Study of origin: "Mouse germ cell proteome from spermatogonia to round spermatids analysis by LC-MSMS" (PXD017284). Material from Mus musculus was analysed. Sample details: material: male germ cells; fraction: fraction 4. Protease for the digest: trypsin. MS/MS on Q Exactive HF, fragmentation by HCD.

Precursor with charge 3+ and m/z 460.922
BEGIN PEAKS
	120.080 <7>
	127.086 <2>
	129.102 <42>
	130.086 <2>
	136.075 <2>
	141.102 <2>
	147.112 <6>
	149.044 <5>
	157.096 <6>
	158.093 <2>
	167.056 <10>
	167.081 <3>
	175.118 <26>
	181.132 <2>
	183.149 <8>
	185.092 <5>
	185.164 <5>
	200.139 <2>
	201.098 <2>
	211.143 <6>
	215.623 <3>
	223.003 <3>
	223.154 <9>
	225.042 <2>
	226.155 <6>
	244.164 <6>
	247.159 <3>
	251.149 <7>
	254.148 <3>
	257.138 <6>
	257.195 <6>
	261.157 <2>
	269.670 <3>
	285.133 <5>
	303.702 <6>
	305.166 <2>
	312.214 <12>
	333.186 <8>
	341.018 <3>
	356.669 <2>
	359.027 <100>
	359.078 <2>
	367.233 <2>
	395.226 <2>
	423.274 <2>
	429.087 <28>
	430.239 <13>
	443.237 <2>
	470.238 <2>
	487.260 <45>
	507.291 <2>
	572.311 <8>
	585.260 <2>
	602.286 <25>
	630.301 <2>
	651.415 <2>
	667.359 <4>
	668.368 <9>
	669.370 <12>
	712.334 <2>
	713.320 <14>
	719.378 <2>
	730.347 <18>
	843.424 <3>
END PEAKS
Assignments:
m/z 175.118: y1 +R
m/z 333.186: y3 +SA
m/z 430.239: y4 +P
m/z 215.623: y4++
m/z 487.260: y5 +G
m/z 602.286: y6 +D
m/z 730.347: y7 +Q
m/z 843.424: y8 +L
m/z 257.195: b2 +KK
m/z 129.102: b2++
m/z 269.670: b5++ +PSP
m/z 651.415: b6 +L
m/z 158.093: y1-NH3
m/z 470.238: y5-NH3
m/z 585.260: y6-NH3
m/z 712.334: y7-H2O
m/z 713.320: y7-NH3
m/z 356.669: y7-H2O++
m/z 423.274: b4-H2O
m/z 261.157: b5-NH3++
m/z 157.096: internal PS-CO
m/z 167.081: internal PS-H2O
m/z 183.149: internal PL-CO
m/z 185.092: internal PS
m/z 211.143: internal PL
m/z 226.155: internal KP
m/z 395.226: internal PSPL
Interpretation: KKPSPLQDGPSAR (very high, 99%)
Theoretical neutral mass: 1379.7521 Da; Explained intensity: 47%; Backbone bonds with an ion: 8 of 12; Measured neutral mass: 1379.744 Da